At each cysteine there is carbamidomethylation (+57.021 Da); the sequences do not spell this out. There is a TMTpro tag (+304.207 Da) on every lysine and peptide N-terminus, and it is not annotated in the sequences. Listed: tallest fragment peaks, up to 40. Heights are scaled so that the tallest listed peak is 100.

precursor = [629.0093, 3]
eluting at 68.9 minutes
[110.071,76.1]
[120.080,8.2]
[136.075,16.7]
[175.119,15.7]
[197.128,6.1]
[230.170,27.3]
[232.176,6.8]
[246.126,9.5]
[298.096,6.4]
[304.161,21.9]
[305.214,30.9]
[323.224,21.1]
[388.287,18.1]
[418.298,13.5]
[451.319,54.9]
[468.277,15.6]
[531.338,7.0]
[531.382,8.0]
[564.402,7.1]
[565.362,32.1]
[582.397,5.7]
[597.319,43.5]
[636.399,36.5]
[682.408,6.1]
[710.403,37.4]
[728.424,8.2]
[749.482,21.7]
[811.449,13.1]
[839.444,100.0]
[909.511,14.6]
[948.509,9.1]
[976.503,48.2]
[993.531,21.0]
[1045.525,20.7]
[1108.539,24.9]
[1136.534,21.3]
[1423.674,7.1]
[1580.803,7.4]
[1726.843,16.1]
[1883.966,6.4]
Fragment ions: 451.319 (y1) | 565.362 (y2) | 636.399 (y3) | 749.482 (y4) | 909.511 (y5) | 468.277 (b1) | 597.319 (b2) | 710.403 (b3) | 839.444 (b4) | 976.503 (b5) | 1136.534 (b6) | 682.408 (a3) | 811.449 (a4) | 948.509 (a5) | 1108.539 (a6) | 298.096 (int HC) | 110.071 (immonium H) | 136.075 (immonium Y) | 305.214 (whole tag)
First choice: YEIEHCLANK (confidence 99%)
Modifications: only the fixed ones
Intensity explained: 70%
Backbone bonds with an ion: 9 of 9
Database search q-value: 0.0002
Protein: Alpha-2-macroglobulin (A2M, Q7SIH1)
Protein positions: 558-567
Organism: Bos taurus
Neutral mass: 1884.006 Da

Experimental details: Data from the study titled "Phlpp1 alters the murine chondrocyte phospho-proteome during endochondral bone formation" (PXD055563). The material is from Mus musculus. Recorded for this sample: material: chondrocytes; extract: total protein (unenriched); fraction: 02. Protein digestion was performed with trypsin. The mass spectrometer used for acquisition was Orbitrap Fusion Lumos.